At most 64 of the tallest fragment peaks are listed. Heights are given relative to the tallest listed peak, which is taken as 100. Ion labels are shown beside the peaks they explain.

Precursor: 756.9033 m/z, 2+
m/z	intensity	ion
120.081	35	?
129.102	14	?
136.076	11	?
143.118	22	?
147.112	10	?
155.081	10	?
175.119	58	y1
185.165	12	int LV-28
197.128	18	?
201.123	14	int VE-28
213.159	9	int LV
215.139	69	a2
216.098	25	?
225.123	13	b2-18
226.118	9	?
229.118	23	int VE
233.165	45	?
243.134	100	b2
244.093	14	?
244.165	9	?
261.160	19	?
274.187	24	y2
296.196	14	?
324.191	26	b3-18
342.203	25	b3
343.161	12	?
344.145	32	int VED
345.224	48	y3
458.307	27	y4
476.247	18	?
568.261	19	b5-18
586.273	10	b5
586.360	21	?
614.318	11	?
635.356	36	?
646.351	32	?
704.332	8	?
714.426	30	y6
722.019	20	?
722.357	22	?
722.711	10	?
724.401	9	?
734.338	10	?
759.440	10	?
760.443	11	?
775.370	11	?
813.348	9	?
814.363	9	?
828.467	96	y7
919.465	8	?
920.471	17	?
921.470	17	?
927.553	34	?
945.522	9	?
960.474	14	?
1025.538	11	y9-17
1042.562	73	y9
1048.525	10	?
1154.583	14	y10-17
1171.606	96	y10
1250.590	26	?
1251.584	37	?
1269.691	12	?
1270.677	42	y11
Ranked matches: {"ELVEDVNQQLAVR": "very strong, 99%"}
Modifications: none
Mass error: -1.5 ppm
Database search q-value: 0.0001
Observed mass: 1511.792 Da
Residues the ladder does not order: E1-L2

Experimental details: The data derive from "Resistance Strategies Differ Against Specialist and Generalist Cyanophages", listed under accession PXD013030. Proteolytic enzyme: trypsin. Instrument: Q Exactive (fragmentation by HCD).